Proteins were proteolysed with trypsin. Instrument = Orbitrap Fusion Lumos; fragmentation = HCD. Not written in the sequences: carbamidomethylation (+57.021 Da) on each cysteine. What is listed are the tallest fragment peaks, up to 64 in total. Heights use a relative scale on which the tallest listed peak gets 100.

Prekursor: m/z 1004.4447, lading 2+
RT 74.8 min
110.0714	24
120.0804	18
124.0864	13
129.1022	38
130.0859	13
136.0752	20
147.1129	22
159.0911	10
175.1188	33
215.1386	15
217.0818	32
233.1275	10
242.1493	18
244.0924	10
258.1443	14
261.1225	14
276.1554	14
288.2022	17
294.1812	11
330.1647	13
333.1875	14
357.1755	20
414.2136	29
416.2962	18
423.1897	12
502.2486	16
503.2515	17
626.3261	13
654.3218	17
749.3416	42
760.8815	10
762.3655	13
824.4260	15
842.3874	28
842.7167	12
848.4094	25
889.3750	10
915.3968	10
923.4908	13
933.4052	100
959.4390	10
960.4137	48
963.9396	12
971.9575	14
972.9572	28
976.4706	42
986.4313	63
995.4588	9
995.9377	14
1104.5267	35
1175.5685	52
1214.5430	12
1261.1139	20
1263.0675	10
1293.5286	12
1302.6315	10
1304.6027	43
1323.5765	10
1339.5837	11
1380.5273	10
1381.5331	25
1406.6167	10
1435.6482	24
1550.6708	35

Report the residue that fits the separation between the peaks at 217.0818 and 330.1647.
For a gap of 113.0829, the match is leucine or isoleucine (L/I), with residue mass 113.0841.

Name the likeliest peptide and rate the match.
SELQDMEAQQVSEAESAR - 99%

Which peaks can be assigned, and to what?
y1 175.1188, b2 217.0818, b3 330.1647, y3 333.1875, int(LQD) 357.1755, y7 749.3416, y8 848.4094, y9-NH3 959.4390, y9 976.4706, precursor-NH3^2 995.9377, y10 1104.5267, y11 1175.5685, y12 1304.6027, y13 1435.6482, y14 1550.6708

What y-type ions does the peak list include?
y1, y3, y7, y8, y9, y10, y11, y12, y13 and y14.

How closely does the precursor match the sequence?
With a calculated m/z of 1004.4498, the error comes to -5.1 ppm.

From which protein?
Golgin subfamily A member 5 (Golga5, Q9QYE6), residues 492 to 509.

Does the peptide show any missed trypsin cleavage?
No, none.